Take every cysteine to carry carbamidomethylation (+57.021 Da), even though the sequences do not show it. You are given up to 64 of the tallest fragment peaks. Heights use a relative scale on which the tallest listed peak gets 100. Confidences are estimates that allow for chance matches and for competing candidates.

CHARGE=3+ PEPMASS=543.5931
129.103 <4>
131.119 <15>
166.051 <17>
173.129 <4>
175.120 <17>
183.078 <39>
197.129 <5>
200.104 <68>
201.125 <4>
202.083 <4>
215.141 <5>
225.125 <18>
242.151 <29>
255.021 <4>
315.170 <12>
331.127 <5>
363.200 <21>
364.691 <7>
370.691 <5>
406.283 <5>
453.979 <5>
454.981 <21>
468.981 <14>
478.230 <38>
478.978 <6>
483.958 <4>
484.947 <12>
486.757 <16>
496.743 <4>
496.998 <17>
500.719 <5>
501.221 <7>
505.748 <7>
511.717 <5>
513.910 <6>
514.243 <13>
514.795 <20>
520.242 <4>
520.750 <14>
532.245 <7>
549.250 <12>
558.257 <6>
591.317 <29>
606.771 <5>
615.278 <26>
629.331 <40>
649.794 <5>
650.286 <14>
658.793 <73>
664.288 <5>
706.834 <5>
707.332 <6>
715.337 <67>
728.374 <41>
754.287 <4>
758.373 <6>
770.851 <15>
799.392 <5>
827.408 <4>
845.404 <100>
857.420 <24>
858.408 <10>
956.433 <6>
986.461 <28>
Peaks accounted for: internal-LS-CO at 173.129; y1 at 175.120; b2-NH3 at 183.078; b2 at 200.104; internal-LS at 201.125; internal-SN at 202.083; internal-QL at 242.151; internal-LSN at 315.170; internal-SNE at 331.127; y3 at 363.200; y6^2 at 364.691; y4 at 478.230; y9-H2O^2 at 549.250; y9^2 at 558.257; y5 at 591.317; y10^2 at 615.278; y11-H2O^2 at 649.794; y11-NH3^2 at 650.286; y11^2 at 658.793; y12^2 at 715.337; y6 at 728.374; y13-NH3^2 at 770.851; y7 at 857.420; y8 at 986.461
Best match: AQLSNEEEHLDSTR (99%)
Mods: none | Monoisotopic mass: 1627.7438 Da | Precursor mass error: +8.4 ppm | From protein: Rab GTPase-binding effector protein 1 (RABEP1, Q15276) | Organism: Homo sapiens

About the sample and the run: The sample was taken from Homo sapiens. For these spectra the fragmentation method was HCD.